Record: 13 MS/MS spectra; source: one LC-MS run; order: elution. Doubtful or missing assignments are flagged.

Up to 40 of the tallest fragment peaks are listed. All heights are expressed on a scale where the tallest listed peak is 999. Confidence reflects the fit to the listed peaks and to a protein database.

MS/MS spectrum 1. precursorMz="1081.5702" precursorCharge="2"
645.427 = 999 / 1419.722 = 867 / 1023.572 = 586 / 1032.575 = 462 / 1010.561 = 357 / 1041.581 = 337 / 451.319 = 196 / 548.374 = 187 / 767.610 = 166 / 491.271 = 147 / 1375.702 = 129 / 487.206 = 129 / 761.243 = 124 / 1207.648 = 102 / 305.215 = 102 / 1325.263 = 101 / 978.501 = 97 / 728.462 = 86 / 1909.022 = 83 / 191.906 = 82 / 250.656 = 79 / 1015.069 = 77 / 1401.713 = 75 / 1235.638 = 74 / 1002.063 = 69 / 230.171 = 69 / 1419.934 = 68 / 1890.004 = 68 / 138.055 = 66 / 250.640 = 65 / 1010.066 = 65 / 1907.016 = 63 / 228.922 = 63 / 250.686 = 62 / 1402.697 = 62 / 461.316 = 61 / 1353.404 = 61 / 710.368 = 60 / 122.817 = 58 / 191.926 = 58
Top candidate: (+304.21)-RQEMESGITT(+79.97)PPK(+304.21)
P(correct): 95%
Explained peaks: 645.427 (y3), 1419.722 (b10-H3PO4), 1032.575 (prec-H3PO4++), 451.319 (y1), 548.374 (y2), 1207.648 (a8), 305.215 (cleaved tag), 978.501 (b5), 728.462 (y4-H3PO4), 1235.638 (b8), 461.316 (b1), 710.368 (b10-H3PO4++)

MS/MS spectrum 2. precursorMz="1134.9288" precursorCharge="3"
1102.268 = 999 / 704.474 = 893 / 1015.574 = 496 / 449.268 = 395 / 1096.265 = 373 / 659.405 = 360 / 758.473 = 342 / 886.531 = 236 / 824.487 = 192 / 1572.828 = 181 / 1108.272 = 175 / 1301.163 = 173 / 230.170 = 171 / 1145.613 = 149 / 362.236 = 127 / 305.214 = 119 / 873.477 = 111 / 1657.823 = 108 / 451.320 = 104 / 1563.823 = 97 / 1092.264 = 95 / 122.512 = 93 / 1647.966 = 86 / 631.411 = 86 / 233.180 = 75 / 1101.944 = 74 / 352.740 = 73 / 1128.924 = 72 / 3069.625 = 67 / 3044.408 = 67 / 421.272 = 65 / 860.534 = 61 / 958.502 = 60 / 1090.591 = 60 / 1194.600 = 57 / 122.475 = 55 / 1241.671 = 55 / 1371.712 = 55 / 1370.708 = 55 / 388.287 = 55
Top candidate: (+304.21)-GSPIVQEPEEASEPK(+304.21)EESS(+79.97)PRK(+304.21)
P(correct): 98%
Explained peaks: 1102.268 (prec-H3PO4+++), 704.474 (y3), 1015.574 (b7), 449.268 (b2), 659.405 (b4), 758.473 (b5), 886.531 (b6), 824.487 (y9-H3PO4++), 1301.163 (b19-H3PO4++), 1145.613 (y15-H3PO4++), 362.236 (b1), 305.214 (cleaved tag), 873.477 (y9++), 1657.823 (b13), 451.320 (y1), 1647.966 (y9-H3PO4), 631.411 (a4), 352.740 (y3++), 1128.924 (prec-H2O+++), 421.272 (a2), 860.534 (y5-H3PO4), 958.502 (y5), 1194.600 (y15++), 1241.671 (b9), 1371.712 (b10 M+1), 1370.708 (b10)

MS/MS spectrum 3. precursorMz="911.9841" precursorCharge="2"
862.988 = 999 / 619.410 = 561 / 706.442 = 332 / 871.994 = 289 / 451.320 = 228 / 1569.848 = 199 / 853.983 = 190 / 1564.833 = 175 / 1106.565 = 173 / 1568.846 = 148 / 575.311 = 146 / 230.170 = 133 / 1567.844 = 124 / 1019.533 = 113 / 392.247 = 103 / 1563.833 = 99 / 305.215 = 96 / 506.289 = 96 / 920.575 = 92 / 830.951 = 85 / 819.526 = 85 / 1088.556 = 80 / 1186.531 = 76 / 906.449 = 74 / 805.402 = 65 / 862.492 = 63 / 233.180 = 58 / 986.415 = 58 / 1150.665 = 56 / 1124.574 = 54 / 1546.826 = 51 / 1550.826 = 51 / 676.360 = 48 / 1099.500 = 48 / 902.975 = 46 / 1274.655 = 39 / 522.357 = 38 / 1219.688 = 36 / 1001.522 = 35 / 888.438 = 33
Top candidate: (+304.21)-SNS(+79.97)TETLSPAK(+304.21)
P(correct): 99%
Explained peaks: 862.988 (prec-H3PO4++), 619.410 (y3), 706.442 (y4), 451.320 (y1), 1106.565 (b8-H3PO4), 575.311 (b3-H3PO4), 1019.533 (b7-H3PO4), 392.247 (b1), 305.215 (cleaved tag), 506.289 (b2), 920.575 (y6), 819.526 (y5), 1186.531 (b8-H2O), 906.449 (b6-H3PO4), 805.402 (b5-H3PO4), 986.415 (b6-H2O), 1150.665 (y8), 676.360 (b4-H3PO4), 1099.500 (b7-H2O), 902.975 (prec-H2O++), 1274.655 (b10-H3PO4), 522.357 (y2), 1219.688 (y9-H3PO4)

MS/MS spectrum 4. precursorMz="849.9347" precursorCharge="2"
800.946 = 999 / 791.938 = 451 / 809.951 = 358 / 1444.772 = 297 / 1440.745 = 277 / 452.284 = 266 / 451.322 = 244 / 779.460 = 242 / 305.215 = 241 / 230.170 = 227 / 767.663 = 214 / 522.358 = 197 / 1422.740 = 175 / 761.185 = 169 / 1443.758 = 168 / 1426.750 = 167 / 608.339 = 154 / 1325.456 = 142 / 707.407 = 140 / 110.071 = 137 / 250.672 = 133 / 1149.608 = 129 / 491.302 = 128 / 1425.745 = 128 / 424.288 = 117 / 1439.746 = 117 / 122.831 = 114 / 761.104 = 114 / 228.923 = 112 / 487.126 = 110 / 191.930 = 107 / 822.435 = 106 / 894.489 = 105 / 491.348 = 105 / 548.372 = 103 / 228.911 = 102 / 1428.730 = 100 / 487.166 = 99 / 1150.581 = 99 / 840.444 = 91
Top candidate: (+304.21)-FSS(+79.97)VDEQAK(+304.21)
P(correct): 75%
Next best: (+304.21)-FS(+79.97)SVDEQAK(+304.21), 25%
Explained peaks, assuming the first: 800.946 (prec-H3PO4++), 452.284 (b1), 451.322 (y1), 779.460 (y4), 305.215 (cleaved tag), 522.358 (y2), 608.339 (b3-H3PO4), 707.407 (b4-H3PO4), 1149.608 (y8-H3PO4), 424.288 (a1), 822.435 (b5-H3PO4), 894.489 (y5), 1150.581 (b8-H3PO4)

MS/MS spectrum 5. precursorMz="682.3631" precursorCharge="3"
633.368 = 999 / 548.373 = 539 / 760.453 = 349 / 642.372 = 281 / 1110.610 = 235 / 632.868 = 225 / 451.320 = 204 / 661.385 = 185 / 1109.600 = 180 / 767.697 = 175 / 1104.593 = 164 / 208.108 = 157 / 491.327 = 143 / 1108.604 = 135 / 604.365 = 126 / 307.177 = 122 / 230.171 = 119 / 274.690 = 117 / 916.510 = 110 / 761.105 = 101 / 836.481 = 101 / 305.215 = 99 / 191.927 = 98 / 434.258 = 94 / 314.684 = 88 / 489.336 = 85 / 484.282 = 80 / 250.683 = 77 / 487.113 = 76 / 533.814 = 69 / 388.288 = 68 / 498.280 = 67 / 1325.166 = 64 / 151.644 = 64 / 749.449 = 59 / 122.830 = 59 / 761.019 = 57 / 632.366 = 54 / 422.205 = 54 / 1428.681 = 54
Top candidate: (+304.21)-ALNGVSS(+79.97)PVSSNPK(+304.21)
P(correct): 70%
Next best: (+304.21)-ALNGVS(+79.97)SPVSSNPK(+304.21), 20%
Explained peaks, assuming the first: 548.373 (y2), 451.320 (y1), 274.690 (y2++), 836.481 (y5), 305.215 (cleaved tag), 489.336 (b2), 749.449 (y4)

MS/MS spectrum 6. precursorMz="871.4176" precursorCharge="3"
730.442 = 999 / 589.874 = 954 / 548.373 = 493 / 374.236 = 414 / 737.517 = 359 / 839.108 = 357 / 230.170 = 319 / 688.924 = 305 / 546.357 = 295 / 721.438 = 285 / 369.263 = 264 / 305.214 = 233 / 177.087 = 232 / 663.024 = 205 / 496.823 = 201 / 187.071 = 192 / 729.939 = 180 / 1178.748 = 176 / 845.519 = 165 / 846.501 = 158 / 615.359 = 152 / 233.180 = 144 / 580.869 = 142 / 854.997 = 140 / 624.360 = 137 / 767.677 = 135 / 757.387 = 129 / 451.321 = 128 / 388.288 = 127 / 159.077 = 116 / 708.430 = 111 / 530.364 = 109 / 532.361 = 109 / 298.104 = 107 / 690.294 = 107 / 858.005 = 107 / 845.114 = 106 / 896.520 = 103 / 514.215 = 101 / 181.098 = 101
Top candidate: (+304.21)-K(+304.21)PASVSPTT(+79.97)PTS(+79.97)PTEGEAS
P(correct): 80%
Next best: (+304.21)-K(+304.21)PASVSPTT(+79.97)PT(+79.97)SPTEGEAS, 5%; another sequence or form, 15%
Explained peaks, assuming the first: 730.442 (b9-H3PO4++), 589.874 (b6++), 737.517 (b1), 688.924 (b8++), 546.357 (b5++), 369.263 (b1++), 305.214 (cleaved tag), 177.087 (y2), 496.823 (b4++), 187.071 (int EG), 1178.748 (b6), 580.869 (b6-H2O++), 159.077 (y2-H2O), 690.294 (y7), 514.215 (int PTEGE)

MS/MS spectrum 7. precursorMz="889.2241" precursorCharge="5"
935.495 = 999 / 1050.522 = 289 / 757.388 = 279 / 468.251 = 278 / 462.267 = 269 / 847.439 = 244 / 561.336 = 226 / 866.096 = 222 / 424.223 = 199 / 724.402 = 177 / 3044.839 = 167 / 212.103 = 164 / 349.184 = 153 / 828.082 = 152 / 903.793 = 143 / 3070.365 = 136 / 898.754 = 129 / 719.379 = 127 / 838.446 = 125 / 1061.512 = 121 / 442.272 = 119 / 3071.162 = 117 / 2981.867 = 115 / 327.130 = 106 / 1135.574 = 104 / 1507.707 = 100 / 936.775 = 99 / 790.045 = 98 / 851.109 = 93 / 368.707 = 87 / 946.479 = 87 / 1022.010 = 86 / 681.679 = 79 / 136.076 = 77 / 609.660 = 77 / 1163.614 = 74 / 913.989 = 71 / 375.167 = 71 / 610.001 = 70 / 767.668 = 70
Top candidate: (+304.21)-HGGYQPS(+79.97)DEHK(+304.21)TDLNPDNLQGGDDLDPNYVLSSR
P(correct): 80%
Next best: (+304.21)-HGGYQPSDEHK(+304.21)T(+79.97)DLNPDNLQGGDDLDPNYVLSSR, 10%
Explained peaks, assuming the first: 935.495 (y8), 1050.522 (y9), 468.251 (y8++), 462.267 (y4), 847.439 (b5), 561.336 (y5), 424.223 (b5++), 724.402 (y6), 212.103 (int NP), 349.184 (y3), 898.754 (b18+++), 719.379 (b4), 838.446 (y7), 442.272 (b1), 327.130 (int NPD), 1135.574 (b15-H3PO4++), 1507.707 (y14), 790.045 (b15+++), 1022.010 (b13-H3PO4++), 136.076 (imm(Y)), 1163.614 (y10), 375.167 (int PNY)

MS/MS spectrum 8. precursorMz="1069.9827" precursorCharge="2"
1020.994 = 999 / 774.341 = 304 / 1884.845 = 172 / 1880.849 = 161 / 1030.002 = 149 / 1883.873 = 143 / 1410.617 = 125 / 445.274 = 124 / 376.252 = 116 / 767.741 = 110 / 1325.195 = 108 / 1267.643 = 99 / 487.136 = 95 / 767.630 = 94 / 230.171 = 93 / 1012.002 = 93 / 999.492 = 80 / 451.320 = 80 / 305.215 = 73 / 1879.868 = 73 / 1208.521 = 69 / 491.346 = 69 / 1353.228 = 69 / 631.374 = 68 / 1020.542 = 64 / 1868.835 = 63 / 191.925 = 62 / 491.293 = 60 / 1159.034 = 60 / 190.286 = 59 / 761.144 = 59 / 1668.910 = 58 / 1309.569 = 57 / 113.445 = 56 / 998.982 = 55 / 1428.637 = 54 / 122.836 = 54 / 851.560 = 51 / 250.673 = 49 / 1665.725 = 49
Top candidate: (+304.21)-AS(+79.97)SVTTFTGEPNMC(+57.02)PR
P(correct): 80%
Next best: (+304.21)-ASS(+79.97)VTTFTGEPNMC(+57.02)PR, 10%
Explained peaks, assuming the first: 1020.994 (prec-H3PO4++), 774.341 (y6), 1410.617 (y12), 445.274 (b2-H3PO4), 376.252 (b1), 1267.643 (b10-H3PO4), 305.215 (cleaved tag), 1208.521 (y10), 631.374 (b4-H3PO4), 1309.569 (y11), 1665.725 (y15-H3PO4)

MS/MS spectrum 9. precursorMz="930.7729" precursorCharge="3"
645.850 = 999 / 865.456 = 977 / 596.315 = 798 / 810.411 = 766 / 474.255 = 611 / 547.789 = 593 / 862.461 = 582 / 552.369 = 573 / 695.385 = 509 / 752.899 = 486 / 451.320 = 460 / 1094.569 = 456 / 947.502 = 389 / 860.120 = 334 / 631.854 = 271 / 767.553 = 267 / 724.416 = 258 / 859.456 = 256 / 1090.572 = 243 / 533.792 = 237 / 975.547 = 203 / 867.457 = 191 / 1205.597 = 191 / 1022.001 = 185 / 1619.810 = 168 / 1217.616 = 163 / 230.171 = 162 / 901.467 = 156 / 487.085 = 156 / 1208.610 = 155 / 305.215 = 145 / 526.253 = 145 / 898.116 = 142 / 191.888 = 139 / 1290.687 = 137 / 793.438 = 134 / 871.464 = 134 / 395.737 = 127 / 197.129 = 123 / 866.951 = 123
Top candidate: (+304.21)-RGHYEFPVVDDLS(+79.97)S(+79.97)GDTK(+304.21)
P(correct): 99%
Explained peaks: 645.850 (b8++), 596.315 (b7++), 810.411 (b11++), 474.255 (b5++), 547.789 (b6++), 552.369 (y2), 695.385 (b9++), 752.899 (b10++), 451.320 (y1), 1094.569 (b6), 947.502 (b5), 724.416 (y4), 867.457 (b12++ M+1), 1619.810 (b11), 901.467 (b13-H3PO4++), 305.215 (cleaved tag), 526.253 (int PVVDD), 898.116 (prec-H3PO4+++), 1290.687 (b8), 793.438 (y5-H3PO4), 197.129 (int PV), 866.951 (b12++)

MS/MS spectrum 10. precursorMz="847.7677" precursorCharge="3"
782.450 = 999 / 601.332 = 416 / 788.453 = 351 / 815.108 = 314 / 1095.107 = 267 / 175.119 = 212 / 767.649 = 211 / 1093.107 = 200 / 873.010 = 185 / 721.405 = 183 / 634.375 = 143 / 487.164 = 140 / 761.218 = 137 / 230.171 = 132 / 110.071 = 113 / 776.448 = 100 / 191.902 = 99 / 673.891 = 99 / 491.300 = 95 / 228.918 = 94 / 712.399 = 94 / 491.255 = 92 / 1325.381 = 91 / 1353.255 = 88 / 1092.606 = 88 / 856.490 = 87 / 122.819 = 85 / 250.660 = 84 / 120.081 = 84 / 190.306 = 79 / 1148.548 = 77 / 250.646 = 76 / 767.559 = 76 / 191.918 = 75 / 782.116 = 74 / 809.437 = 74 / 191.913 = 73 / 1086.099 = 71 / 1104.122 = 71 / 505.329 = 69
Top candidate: (+304.21)-SLESPLS(+79.97)SGK(+304.21)VS(+79.97)PESIR
P(correct): 45%
Next best: (+304.21)-SLESPLSS(+79.97)GK(+304.21)VS(+79.97)PESIR, 35%; (+304.21)-SLESPLS(+79.97)S(+79.97)GK(+304.21)VSPESIR, 10%; another sequence or form, 10%
Explained peaks, assuming the first: 601.332 (y5), 815.108 (prec-H3PO4+++), 175.119 (y1), 721.405 (b4), 634.375 (b3), 505.329 (b2)

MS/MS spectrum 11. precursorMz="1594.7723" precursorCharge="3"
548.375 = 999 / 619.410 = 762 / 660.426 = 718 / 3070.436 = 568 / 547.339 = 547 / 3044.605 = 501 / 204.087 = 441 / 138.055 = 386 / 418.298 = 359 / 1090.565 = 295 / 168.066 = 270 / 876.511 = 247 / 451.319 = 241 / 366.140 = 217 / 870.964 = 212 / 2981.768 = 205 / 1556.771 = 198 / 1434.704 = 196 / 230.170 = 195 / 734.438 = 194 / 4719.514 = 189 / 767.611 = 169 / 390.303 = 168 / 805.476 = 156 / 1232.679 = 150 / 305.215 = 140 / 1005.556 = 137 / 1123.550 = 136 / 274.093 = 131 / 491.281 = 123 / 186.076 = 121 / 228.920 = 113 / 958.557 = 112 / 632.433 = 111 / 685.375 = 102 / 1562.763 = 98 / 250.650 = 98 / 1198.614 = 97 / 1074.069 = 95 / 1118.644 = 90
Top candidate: (+304.21)-IELPNSTSTEVEMT(+79.97)PSSEASEPVQNGNLSHNIEAADAPK(+304.21)
P(correct): 20%
Next best: (+304.21)-IELPNSTS(+79.97)TEVEMTPSSEASEPVQNGNLSHNIEAADAPK(+304.21), 15%; (+304.21)-IELPNSTSTEVEMTPSSEAS(+79.97)EPVQNGNLSHNIEAADAPK(+304.21), 10%; (+304.21)-IELPNSTSTEVEMTPSS(+79.97)EASEPVQNGNLSHNIEAADAPK(+304.21), 10%; another sequence or form, 45%
Explained peaks, assuming the first: 548.375 (y2), 619.410 (y3), 660.426 (b3), 547.339 (b2), 418.298 (b1), 876.511 (y6), 451.319 (y1), 870.964 (y14++), 734.438 (y4), 390.303 (a1), 805.476 (y5), 1232.679 (y9), 305.215 (cleaved tag), 1005.556 (y7), 958.557 (b6), 632.433 (a3), 685.375 (y10++), 1118.644 (y8)

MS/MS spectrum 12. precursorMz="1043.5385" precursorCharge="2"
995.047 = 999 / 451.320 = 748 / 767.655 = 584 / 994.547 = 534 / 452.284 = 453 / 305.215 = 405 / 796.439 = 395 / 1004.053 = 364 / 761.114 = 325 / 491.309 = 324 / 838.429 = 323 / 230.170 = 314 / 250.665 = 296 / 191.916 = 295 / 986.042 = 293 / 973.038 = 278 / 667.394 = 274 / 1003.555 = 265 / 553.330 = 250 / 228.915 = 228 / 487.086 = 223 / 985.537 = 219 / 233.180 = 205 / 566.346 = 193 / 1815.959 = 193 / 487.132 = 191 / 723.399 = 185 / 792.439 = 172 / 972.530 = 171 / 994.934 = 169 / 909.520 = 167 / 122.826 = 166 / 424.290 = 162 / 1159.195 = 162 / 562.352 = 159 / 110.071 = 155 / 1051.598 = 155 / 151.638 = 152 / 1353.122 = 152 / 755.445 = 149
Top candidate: (+304.21)-FTTS(+79.97)DVAAIETDK(+304.21)
P(correct): 80%
Next best: (+304.21)-FTT(+79.97)SDVAAIETDK(+304.21), 20%
Explained peaks, assuming the first: 995.047 (prec-H3PO4++ M+1), 451.320 (y1), 994.547 (prec-H3PO4++), 452.284 (b1), 305.215 (cleaved tag), 796.439 (y4), 838.429 (b5-H3PO4), 667.394 (y3), 553.330 (b2), 566.346 (y2), 723.399 (b4-H3PO4), 909.520 (y5), 424.290 (a1), 1051.598 (y7)

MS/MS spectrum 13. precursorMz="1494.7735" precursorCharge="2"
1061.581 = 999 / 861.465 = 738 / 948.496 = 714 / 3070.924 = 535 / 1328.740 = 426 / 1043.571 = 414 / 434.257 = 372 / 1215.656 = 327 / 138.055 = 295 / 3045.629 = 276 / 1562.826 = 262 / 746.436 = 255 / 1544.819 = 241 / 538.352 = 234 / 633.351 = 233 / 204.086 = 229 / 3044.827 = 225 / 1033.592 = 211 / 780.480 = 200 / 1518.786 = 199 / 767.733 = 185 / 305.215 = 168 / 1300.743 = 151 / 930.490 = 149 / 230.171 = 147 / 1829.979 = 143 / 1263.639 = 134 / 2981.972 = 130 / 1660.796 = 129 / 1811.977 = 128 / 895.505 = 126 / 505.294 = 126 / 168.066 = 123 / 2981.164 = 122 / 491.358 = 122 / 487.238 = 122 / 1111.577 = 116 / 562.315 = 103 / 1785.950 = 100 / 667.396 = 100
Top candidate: (+304.21)-EAGALDSLPGIPLATS(+79.97)SEDLEK(+304.21)S
P(correct): 70%
Next best: (+304.21)-EAGALDSLPGIPLAT(+79.97)SSEDLEK(+304.21)S, 25%
Explained peaks, assuming the first: 1061.581 (b8), 861.465 (b6), 948.496 (b7), 1328.740 (b11), 1043.571 (b8-H2O), 434.257 (b1), 1215.656 (b10), 1562.826 (y12-H3PO4), 746.436 (b5), 538.352 (y2), 633.351 (b4), 1033.592 (a8), 780.480 (y4), 305.215 (cleaved tag), 1300.743 (a11), 930.490 (b7-H2O), 1829.979 (y15-H3PO4), 1660.796 (y12), 895.505 (y5), 505.294 (b2), 1111.577 (y7), 562.315 (b3), 667.396 (y3)

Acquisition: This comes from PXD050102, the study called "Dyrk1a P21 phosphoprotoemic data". Sample origin: Mus musculus. Experimental condition: material: whole brain; time: postnatal day 21; extract: phosphopeptide immunoaffinity enrichment. Proteolytic enzyme: trypsin. Fragmentation was carried out by HCD, with Orbitrap Fusion as the instrument.